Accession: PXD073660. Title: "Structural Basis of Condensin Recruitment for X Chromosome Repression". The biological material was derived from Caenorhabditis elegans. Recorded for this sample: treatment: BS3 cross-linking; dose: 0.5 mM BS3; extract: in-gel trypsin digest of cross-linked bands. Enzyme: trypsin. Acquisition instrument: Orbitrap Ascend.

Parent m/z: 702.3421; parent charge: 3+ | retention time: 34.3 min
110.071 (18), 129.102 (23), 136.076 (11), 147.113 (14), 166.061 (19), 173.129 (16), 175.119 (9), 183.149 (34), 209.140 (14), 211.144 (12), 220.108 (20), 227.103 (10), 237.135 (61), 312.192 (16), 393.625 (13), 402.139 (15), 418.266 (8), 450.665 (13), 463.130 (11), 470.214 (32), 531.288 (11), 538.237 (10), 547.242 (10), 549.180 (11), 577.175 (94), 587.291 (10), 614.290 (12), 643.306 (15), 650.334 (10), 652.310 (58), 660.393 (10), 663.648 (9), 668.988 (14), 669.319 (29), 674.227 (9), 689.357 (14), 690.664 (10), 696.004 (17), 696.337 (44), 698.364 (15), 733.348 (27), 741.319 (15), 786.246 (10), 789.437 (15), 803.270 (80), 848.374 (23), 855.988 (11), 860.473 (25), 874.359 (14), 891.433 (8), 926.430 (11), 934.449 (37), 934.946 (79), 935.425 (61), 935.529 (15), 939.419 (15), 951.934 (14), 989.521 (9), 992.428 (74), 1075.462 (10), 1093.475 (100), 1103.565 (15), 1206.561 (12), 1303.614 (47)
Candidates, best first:
1. VHSEEYEKNQ[+0.9840]AEIEATVK - favoured, 75%
2. VHSEEYEKN[+0.9840]QAEIEATVK - outside chance, 20%
The fragments leave the site open.
Protein match: Mitotic chromosome and X-chromosome-associated protein mix-1 (mix-1, Q09591)
Position in protein: 762-779
Fragment annotation, assuming the first:
934.946: y16^2+
237.135: b2
696.337: parent-H2O^3+
669.319: y17^3+
860.473: y8
129.102: y1-H2O
110.071: Imm-H
789.437: y7
1103.565: y10
147.113: y1
874.359: b7
209.140: a2
136.076: Imm-Y
926.430: y16-NH3^2+
660.393: y6
989.521: y9
891.433: y15^2+
418.266: y4